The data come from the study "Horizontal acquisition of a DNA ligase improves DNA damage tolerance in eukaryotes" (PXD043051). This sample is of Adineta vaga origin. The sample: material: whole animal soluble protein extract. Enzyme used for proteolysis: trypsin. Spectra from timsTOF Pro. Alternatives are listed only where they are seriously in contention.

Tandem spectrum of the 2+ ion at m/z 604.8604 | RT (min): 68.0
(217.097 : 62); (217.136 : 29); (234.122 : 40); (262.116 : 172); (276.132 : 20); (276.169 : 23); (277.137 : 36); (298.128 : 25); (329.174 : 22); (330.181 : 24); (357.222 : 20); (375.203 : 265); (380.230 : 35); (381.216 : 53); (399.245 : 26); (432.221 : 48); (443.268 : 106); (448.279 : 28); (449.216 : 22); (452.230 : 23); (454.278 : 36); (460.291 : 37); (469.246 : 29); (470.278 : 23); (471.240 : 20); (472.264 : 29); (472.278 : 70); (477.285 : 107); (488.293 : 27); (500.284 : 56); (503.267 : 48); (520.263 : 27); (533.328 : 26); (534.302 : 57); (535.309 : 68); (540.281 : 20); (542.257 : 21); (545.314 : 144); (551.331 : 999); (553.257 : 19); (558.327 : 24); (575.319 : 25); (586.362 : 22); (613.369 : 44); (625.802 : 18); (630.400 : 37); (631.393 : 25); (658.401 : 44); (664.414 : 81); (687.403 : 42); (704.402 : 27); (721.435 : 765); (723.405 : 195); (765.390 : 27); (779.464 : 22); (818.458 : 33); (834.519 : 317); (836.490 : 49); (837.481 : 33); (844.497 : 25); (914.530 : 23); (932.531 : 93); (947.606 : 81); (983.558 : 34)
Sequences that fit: {"FNLIGIPPAPR[Methyl]": 0.85, "other": 0.15}
Modifications: methylation on R11 | Elemental formula: C58H93N15O13 | Precursor neutral mass: 1207.706 Da | Residues whose order the peaks leave open: F1-N2, A9-R11
Peak labels:
y3	357.222
y4	454.278
y5	551.331
y5++	276.169
y6	664.414
y7	721.435
y8	834.519
y9	947.606
b2	262.116
b3	375.203
b4	488.293
b5	545.314
b6	658.401
y5-NH3	534.302
y7-NH3	704.402
b4-H2O	470.278
a2	234.122
a4	460.291
a6	630.400